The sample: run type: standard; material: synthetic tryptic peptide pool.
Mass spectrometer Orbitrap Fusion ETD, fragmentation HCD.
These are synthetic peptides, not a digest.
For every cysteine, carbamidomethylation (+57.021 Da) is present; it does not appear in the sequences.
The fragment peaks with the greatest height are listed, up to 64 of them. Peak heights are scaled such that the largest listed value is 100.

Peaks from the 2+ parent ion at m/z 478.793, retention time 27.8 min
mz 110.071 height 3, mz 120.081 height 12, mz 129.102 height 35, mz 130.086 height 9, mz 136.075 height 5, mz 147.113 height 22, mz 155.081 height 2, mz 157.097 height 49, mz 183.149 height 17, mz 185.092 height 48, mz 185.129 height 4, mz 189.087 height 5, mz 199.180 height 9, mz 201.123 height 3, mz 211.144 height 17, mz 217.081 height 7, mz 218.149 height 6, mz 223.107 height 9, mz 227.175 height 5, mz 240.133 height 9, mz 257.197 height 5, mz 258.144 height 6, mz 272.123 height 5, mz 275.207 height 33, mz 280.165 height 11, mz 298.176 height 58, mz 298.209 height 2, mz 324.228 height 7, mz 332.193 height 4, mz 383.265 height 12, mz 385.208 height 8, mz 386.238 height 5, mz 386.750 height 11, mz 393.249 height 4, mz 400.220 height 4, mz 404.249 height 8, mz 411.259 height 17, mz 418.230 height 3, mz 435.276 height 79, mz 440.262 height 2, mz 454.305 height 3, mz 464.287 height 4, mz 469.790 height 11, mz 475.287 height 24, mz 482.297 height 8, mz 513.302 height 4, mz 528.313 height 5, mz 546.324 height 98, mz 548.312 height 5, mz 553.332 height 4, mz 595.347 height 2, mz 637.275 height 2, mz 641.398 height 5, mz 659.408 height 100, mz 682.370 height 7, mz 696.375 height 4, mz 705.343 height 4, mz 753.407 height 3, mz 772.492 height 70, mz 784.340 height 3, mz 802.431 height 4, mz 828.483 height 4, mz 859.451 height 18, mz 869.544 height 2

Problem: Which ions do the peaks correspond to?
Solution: 129.102 -> y1-H2O | 130.086 -> y1-NH3 | 147.113 -> y1 | 157.097 -> a2 | 183.149 -> PL-CO internal | 185.092 -> b2 | 185.129 -> LA internal | 199.180 -> LL-CO internal | 211.144 -> PL internal | 227.175 -> LL internal | 240.133 -> EK-H2O internal | 257.197 -> y2-H2O | 258.144 -> EK internal | 272.123 -> AAE internal | 275.207 -> y2 | 280.165 -> b3-H2O | 298.176 -> b3 | 298.209 -> LLA internal | 324.228 -> PLL internal | 383.265 -> a4 | 385.208 -> LAAE internal | 386.238 -> y3-H2O | 386.750 -> y7++ | 393.249 -> b4-H2O | 400.220 -> AAEK internal | 404.249 -> y3 | 411.259 -> b4 | 435.276 -> y8++ | 454.305 -> a5 | 464.287 -> b5-H2O | 469.790 -> precursor-H2O++ | 475.287 -> y4 | 482.297 -> b5 | 528.313 -> y5-H2O | 546.324 -> y5 | 553.332 -> b6 | 595.347 -> PLLAAE internal | 641.398 -> y6-H2O | 659.408 -> y6 | 682.370 -> b7 | 772.492 -> y7 | 869.544 -> y8

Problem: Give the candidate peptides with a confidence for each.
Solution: SPLLAAEKK
How sure: 0.99

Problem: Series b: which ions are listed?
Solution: b2, b3, b4, b5, b6 and b7.

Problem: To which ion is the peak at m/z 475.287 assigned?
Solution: The ion y4 accounts for m/z 475.287: the last 4 residues (AEKK), charge 1+.

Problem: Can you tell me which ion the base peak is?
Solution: The peak at m/z 659.408 is y6: the last 6 residues (LAAEKK), charge 1+.

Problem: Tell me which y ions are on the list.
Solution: y1, y2, y3, y4, y5, y6, y7 and y8.